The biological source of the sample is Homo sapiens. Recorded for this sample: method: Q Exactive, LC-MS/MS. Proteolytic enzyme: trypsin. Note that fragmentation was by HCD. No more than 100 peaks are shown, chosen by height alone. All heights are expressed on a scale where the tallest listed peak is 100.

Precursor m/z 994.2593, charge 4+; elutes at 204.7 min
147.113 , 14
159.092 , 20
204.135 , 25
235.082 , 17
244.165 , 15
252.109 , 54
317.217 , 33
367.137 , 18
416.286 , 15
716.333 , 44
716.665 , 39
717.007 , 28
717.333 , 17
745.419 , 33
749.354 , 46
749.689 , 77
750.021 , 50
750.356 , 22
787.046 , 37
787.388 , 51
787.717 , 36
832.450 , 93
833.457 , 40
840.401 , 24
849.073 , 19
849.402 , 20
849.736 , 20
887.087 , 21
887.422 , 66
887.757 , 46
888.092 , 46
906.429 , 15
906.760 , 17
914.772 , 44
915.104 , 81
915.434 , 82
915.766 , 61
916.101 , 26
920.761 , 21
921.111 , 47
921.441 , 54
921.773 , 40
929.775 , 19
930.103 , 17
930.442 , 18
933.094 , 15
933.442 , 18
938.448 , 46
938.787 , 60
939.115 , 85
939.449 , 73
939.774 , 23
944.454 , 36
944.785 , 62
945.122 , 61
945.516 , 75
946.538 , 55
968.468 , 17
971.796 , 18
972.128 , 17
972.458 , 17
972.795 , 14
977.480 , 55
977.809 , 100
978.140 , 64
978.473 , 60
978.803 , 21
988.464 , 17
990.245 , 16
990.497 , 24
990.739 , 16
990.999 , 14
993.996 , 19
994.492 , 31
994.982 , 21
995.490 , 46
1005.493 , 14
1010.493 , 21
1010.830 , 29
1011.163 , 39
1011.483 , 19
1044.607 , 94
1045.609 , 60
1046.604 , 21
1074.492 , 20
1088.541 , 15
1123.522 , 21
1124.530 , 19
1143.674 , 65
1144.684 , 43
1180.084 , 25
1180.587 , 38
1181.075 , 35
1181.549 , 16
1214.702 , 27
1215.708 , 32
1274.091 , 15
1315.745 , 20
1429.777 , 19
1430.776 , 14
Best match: NHDM(ox)VVVSPILERDSEHGDVLWNTAVVISNSGAVLGK
Confidence in the match: very high, 99%
Competing matches: none close
Chemical formula: C172H277N49O57S
Calculated monoisotopic mass: 3973.0004 Da
Mass error: +1.9 ppm
Precursor neutral mass: 3973.008 Da
Stretches of unproven order: N1-H2, M4-D19, N30-G32
Fragment ions: {"147.113": "y1", "204.135": "y2", "317.217": "y3", "416.286": "y4", "244.165": "y5(2+)", "745.419": "y8", "832.450": "y9", "945.516": "y10", "1044.607": "y11", "1143.674": "y12", "1214.702": "y13", "1315.745": "y14", "1429.777": "y15", "252.109": "b2", "367.137": "b3", "716.333": "b19(3+)", "1123.522": "b20(2+)", "749.354": "b20(3+)", "1180.084": "b21(2+)", "787.046": "b21(3+)", "849.073": "b22(3+)", "887.087": "b23(3+)", "920.761": "b24(3+)", "944.454": "b25(3+)", "977.480": "b26(3+)", "1010.493": "b27(3+)", "235.082": "b2-17", "159.092": "imm. W", "716.665": "b19(3+)+i", "749.689": "b20(3+)+i", "750.021": "b20(3+)+2i", "750.356": "b20(3+)+3i", "833.457": "y9+i", "849.402": "b22(3+)+i", "849.736": "b22(3+)+2i", "944.785": "b25(3+)+i", "945.122": "b25(3+)+2i", "977.809": "b26(3+)+i", "978.140": "b26(3+)+2i", "978.473": "b26(3+)+3i", "1010.830": "b27(3+)+i", "1011.163": "b27(3+)+2i", "1045.609": "y11+i", "1046.604": "y11+2i", "1144.684": "y12+i", "1180.587": "b21(2+)+i", "1215.708": "y13+i", "1430.776": "y15+i"}